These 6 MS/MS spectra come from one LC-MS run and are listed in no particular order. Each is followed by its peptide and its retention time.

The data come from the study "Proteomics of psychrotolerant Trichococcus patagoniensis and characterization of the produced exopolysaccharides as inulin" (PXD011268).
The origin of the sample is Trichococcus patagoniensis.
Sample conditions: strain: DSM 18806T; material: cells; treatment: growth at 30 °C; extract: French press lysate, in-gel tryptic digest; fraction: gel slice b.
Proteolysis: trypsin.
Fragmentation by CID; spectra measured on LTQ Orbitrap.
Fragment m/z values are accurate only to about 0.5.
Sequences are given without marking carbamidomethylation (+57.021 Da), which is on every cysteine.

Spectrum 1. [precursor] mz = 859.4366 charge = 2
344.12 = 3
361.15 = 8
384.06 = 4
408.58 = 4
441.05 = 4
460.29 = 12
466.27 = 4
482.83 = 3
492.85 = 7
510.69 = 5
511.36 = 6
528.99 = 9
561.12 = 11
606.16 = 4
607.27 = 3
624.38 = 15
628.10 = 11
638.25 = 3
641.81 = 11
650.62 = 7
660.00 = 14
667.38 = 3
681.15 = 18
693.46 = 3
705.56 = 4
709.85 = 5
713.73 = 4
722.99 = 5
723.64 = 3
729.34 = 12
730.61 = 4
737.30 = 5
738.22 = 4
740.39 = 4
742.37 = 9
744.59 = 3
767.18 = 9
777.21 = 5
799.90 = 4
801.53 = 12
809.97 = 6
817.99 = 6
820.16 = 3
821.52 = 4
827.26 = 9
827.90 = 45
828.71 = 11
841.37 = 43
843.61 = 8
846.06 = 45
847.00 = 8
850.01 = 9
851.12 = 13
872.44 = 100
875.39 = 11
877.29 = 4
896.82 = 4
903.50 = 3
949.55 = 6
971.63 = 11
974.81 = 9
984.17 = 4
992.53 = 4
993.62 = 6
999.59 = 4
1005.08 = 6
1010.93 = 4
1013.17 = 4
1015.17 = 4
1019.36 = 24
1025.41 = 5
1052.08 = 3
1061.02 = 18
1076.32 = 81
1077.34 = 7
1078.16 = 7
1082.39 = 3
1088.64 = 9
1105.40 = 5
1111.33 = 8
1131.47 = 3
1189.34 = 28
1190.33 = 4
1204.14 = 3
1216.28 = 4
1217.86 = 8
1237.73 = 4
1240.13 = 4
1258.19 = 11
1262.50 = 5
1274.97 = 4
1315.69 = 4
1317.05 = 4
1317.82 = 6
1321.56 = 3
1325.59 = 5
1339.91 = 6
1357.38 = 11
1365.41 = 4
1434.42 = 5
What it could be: {"ELGTQLGM(ox)PDSIVWR": "confident"}
Matched peaks:
872.44: y7
1076.32: y9
846.06: b8
1189.34: y10
1019.36: y8
681.15: b7-H2O
660.00: y5
729.34: y13-H2O(2+)
1357.38: b13
1258.19: b12
528.99: b5
850.01: precursor-H2O(2+)
847.00: b8 iso1
361.15: y2
1077.34: y9 iso1
1190.33: y10 iso1
Retention time: 37.4 min

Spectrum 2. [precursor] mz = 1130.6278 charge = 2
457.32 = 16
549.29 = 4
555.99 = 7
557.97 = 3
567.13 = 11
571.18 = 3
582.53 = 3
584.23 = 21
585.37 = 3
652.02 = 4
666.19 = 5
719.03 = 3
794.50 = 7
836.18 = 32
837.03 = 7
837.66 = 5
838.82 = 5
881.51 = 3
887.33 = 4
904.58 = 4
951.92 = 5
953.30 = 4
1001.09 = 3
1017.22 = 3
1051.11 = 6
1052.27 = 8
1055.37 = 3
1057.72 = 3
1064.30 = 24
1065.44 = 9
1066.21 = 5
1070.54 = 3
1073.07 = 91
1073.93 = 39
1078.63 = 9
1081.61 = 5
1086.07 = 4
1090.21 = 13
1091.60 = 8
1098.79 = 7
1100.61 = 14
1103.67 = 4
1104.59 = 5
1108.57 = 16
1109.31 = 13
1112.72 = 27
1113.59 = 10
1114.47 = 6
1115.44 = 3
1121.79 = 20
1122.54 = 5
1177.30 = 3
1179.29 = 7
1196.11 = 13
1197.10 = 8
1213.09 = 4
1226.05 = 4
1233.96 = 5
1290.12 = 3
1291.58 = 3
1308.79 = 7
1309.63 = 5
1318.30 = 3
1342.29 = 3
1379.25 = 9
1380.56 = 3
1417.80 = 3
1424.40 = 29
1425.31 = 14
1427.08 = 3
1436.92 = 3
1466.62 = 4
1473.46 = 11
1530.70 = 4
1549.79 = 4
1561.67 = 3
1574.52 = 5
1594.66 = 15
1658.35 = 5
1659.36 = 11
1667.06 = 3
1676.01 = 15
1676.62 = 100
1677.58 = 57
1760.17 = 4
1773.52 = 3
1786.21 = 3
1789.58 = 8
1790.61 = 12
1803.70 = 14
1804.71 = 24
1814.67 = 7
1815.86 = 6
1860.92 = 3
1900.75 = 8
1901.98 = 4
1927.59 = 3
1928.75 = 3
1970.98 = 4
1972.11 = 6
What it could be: {"KTIQIPLSAEDLDGLGYLEGK": "fairly confident"}
Matched peaks:
1676.62: y16
1677.58: y16 iso1
836.18: y8
1424.40: b13
1064.30: y10
584.23: b5
1594.66: b15
1425.31: b13 iso1
567.13: b5-NH3
1379.25: y13
1065.44: y10 iso1
1789.58: y17
1900.75: y18-NH3
1814.67: b17
837.03: y8 iso1
794.50: b7
1815.86: b17 iso1
666.19: y6
1081.61: b10
1466.62: y14
585.37: b5 iso1
1561.67: y15-H2O
881.51: b8
Retention time: 44.6 min

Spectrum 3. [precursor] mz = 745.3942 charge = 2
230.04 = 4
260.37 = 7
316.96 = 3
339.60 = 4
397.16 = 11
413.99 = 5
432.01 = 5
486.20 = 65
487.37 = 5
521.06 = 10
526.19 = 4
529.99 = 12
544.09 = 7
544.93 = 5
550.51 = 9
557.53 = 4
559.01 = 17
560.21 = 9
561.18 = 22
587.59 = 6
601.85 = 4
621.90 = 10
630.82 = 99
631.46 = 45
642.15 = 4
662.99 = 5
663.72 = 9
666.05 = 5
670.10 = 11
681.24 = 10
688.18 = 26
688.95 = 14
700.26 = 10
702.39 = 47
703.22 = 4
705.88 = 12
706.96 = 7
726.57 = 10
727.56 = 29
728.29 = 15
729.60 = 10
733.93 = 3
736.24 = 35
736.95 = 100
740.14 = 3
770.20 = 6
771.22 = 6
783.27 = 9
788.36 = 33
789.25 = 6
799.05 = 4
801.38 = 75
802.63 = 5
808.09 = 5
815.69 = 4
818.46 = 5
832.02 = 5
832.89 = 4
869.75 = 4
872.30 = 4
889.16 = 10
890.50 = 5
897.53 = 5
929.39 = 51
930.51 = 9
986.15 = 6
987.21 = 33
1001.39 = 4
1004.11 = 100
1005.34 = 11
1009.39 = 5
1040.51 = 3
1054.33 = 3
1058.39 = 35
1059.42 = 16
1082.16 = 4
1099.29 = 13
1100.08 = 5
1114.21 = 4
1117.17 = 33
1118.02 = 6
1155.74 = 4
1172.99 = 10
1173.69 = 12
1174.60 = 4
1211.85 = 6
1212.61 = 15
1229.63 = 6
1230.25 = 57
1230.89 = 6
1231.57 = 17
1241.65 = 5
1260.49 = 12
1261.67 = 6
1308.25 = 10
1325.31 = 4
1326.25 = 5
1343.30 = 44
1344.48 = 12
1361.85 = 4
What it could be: {"NDSDEKVTDLLIK": "confident"}
Matched peaks:
1004.11: b9
630.82: y11(2+)
801.38: y7
486.20: y4
1230.25: b11
929.39: y8
702.39: y6
1343.30: b12
736.24: precursor-H2O(2+)
1058.39: y9
788.36: b7
987.21: b9-NH3
1117.17: b10
688.18: y12(2+)
561.18: b5
559.01: b10(2+)
1059.42: y9 iso1
1099.29: b10-H2O
1173.69: y10
1344.48: b12 iso1
1260.49: y11
529.99: y9(2+)
889.16: b8
783.27: y7-H2O
930.51: y8 iso1
544.09: b5-NH3
771.22: b7-NH3
1261.67: y11 iso1
1118.02: b10 iso1
789.25: b7 iso1
770.20: b7-H2O
986.15: b9-H2O
432.01: b4
487.37: y4 iso1
413.99: b4-H2O
1174.60: y10 iso1
1325.31: b12-H2O
230.04: b2
703.22: y6 iso1
316.96: b3
1040.51: y9-H2O
Retention time: 30.8 min

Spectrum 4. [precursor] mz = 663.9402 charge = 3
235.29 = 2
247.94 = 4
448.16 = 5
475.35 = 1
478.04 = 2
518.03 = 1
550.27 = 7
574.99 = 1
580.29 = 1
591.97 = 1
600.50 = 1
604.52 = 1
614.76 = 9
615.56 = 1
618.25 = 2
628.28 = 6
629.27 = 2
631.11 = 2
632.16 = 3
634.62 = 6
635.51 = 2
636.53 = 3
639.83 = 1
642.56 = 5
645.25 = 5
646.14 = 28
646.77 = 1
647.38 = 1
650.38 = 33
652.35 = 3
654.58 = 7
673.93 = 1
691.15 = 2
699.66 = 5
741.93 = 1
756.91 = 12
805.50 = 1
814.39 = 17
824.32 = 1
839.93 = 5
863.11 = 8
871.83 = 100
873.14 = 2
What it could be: {"SCDDNVAEM(ox)RESYNQR": "confident"}
Matched peaks:
871.83: y14(2+)
650.38: y10(2+)
814.39: y13(2+)
756.91: y12(2+)
614.76: y9(2+)
550.27: y8(2+)
699.66: y11(2+)
247.94: b2
Retention time: 12.7 min

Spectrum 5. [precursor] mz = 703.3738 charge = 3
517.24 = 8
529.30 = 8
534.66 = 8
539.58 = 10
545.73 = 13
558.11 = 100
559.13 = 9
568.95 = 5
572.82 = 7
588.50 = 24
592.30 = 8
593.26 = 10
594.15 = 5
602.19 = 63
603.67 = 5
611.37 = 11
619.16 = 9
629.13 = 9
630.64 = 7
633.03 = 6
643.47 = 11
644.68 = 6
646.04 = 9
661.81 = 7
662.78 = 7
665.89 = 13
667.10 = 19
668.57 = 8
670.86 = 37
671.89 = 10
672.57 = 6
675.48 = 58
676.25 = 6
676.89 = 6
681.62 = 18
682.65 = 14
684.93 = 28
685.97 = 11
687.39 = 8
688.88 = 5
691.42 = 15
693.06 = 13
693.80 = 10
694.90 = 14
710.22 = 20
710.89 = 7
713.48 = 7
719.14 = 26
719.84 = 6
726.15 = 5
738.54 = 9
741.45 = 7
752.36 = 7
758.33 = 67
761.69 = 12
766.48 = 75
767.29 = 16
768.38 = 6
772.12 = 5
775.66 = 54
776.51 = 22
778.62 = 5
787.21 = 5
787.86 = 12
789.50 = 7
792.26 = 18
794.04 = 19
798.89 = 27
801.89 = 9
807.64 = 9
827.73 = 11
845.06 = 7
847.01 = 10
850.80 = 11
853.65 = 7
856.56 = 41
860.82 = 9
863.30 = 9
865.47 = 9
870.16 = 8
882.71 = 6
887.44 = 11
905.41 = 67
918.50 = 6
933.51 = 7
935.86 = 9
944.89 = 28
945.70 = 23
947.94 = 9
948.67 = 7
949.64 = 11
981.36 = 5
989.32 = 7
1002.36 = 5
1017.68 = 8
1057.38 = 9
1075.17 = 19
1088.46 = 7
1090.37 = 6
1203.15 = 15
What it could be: {"YGENKTVIQGLFSIPENAK": "confident"}
Matched peaks:
558.11: y5
905.41: y8 or b8
758.33: y7
602.19: y11(2+) or b11(2+)
675.48: b12(2+)
775.66: b14(2+)
719.14: b13(2+)
792.26: b7
545.73: b10(2+)
693.06: b6
559.13: y5 iso1
517.24: b9(2+)
1090.37: b10
981.36: b18(2+)
Retention time: 42.8 min

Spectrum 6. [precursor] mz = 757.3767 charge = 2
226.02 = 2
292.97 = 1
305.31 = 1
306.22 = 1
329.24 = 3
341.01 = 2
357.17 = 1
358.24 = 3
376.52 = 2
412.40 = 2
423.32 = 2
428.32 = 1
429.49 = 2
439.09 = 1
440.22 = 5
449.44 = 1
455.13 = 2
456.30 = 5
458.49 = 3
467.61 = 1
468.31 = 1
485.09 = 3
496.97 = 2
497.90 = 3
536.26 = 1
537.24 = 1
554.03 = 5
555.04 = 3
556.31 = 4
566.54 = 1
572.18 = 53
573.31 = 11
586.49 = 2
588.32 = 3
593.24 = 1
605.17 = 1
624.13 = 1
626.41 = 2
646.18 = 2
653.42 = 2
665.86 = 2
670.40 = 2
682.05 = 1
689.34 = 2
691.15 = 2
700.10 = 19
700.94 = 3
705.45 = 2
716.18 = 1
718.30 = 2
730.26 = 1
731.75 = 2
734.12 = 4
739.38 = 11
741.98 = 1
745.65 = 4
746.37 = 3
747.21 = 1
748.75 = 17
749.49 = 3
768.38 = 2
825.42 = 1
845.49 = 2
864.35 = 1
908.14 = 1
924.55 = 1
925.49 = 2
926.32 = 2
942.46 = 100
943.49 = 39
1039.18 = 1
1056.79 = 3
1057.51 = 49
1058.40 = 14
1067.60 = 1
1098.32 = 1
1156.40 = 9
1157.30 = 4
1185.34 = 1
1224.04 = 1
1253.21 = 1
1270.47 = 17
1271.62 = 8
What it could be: {"DKNVDPVGTCVGPR": "confident"}
Matched peaks:
942.46: y9
572.18: b5
1057.51: y10
943.49: y9 iso1
700.10: y13(2+)
1270.47: y12
1058.40: y10 iso1
573.31: b5 iso1
1156.40: y11
1271.62: y12 iso1
440.22: b4-NH3
1157.30: y11 iso1
588.32: y5
358.24: b3
746.37: y7
329.24: y3
845.49: y8
341.01: b3-NH3
768.38: b7
423.32: y8(2+)
925.49: y9-NH3
747.21: y7 iso1
Retention time: 17.2 min